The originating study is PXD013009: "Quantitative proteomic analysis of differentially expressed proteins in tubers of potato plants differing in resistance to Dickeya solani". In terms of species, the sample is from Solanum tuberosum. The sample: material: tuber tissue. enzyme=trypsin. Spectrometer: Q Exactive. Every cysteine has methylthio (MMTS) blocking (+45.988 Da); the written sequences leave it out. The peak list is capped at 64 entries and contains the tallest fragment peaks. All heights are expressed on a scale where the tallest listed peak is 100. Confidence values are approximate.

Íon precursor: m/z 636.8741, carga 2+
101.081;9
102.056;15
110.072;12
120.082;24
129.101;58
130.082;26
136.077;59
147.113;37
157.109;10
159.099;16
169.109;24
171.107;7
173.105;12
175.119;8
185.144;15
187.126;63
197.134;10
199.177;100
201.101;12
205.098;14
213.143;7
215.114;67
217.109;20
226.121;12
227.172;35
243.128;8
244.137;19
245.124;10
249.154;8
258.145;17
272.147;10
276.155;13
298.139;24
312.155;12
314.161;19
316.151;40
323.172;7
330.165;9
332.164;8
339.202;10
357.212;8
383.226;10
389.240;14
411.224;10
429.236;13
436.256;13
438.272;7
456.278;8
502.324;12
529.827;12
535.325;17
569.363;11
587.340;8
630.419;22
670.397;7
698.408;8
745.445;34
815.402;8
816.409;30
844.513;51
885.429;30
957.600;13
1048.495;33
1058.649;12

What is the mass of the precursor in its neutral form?
The calculation (m/z − 1.00728) × 2 returns 1271.734 Da.

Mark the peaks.
129.101 -> y1-H2O; 844.513 -> y7; 316.151 -> b3; 147.113 -> y1; 745.445 -> y6; 298.139 -> b3-H2O; 630.419 -> y5; 258.145 -> y2-H2O; 102.056 -> imm(E); 389.240 -> y3; 957.600 -> y8; 276.155 -> y2; 429.236 -> b4; 502.324 -> y4; 312.155 -> int DTL-H2O; 529.827 -> y9^2; 1058.649 -> y9; 411.224 -> b4-H2O; 330.165 -> int DTL; 587.340 -> y10^2; 357.212 -> int DKL

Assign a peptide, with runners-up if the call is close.
* VDTLVDKLLEK [0.99]

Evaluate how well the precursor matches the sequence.
The computed m/z is 636.8741; the error is therefore 0.0 ppm.